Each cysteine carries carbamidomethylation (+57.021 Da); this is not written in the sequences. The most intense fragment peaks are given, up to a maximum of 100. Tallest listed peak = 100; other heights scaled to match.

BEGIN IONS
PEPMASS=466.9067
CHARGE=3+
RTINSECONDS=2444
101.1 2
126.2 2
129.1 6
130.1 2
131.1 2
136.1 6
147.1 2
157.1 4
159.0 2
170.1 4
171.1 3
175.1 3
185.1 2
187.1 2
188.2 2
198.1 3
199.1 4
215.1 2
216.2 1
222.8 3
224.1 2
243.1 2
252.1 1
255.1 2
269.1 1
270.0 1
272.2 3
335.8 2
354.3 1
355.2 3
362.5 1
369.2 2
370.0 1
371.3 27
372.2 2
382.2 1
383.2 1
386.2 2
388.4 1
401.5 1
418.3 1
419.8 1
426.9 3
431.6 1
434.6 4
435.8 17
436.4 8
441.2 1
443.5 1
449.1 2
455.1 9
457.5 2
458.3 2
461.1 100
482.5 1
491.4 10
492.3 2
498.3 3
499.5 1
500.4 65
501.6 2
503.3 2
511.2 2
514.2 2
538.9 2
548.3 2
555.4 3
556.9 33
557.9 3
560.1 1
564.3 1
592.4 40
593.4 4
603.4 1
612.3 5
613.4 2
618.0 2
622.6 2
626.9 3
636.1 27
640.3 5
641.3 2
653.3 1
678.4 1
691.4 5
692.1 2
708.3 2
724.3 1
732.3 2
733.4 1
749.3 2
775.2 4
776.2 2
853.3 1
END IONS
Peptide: QSALEEARQNPR
P(correct): 99%
Molecular formula: C56H95N21O21 | Monoisotopic mass: 1397.7011 Da | Precursor mass error: -2.0 ppm | Intensity explained: 67% | Cleavages seen: 8 of 11 | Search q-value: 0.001 | Protein's organism: Mus musculus | Precursor neutral mass: 1397.698 Da | Stretches of unproven order: A7-N10
Identified fragments:
157.1,y(1)-H2O
175.1,y(1)
198.1,b(2)-H2O
199.1,b(2)-NH3
255.1,y(2)-NH3
272.2,y(2)
371.3,y(6)++
435.8,y(7)++
461.1,prec-H2O+++
491.4,y(8)-H2O++
500.4,y(8)++
556.9,y(9)++
592.4,y(10)++
636.1,y(11)++
640.3,b(6)-H2O
641.3,b(6)-H2O M+1

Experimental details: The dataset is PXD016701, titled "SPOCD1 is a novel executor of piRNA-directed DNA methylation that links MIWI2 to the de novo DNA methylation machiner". The sample was sourced from Mus musculus. The study asks how the piRNA-guided protein MIWI2 directs de novo DNA methylation of young transposable elements in male foetal germ cells. Anti-HA affinity purifications from foetal testes of mice carrying HA-tagged SPOCD1 were compared with the same purification from wild-type testes to find SPOCD1-associated proteins, with lysates treated with benzonase. The protein sample was treated with trypsin for digestion. Instrument: Orbitrap Fusion Lumos; fragmentation: HCD. The fragment scans are low resolution (about ±0.5 m/z).